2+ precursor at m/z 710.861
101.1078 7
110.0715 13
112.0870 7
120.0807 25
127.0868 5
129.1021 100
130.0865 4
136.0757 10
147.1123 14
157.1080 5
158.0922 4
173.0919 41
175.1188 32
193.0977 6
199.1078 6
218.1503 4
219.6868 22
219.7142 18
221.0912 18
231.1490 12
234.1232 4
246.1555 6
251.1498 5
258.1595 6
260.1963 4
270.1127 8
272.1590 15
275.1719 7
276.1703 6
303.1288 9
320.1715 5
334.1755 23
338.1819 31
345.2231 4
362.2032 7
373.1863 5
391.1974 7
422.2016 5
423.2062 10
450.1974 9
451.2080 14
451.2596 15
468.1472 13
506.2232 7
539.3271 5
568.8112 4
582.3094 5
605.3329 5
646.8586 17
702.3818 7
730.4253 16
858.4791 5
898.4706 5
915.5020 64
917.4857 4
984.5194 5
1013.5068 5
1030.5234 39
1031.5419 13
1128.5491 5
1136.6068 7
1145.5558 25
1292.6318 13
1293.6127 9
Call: KFDN(deam)GQGTQVVAR
Estimated confidence: very strong
Next best: nothing close
Modified residues: deamidation on N4 | Intensity explained: 35% | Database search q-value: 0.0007 | From protein: Cell division control protein 12 (CDC12, P32468) | Taxon: Saccharomyces cerevisiae | Neutral mass: 1419.707 Da | Residues the ladder does not order: G7-V10
What each peak is:
m/z 101.11: a1
m/z 112.09: immonium R-NH3
m/z 120.08: immonium F
m/z 157.11: y1-H2O
m/z 158.09: y1-NH3
m/z 175.12: y1
m/z 246.16: y2
m/z 258.16: b2-H2O
m/z 276.17: b2
m/z 345.22: y3
m/z 373.19: b3-H2O
m/z 391.20: b3
m/z 506.22: b4
m/z 730.43: y7
m/z 858.48: y8
m/z 898.47: y9-NH3
m/z 915.50: y9
m/z 1013.51: y10-NH3
m/z 1030.52: y10
m/z 1145.56: y11
m/z 1292.63: y12

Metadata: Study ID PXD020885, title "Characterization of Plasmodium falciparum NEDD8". Biological source: Saccharomyces cerevisiae. Digestion: trypsin. MS2 spectra: HCD, acquired on Q Exactive HF.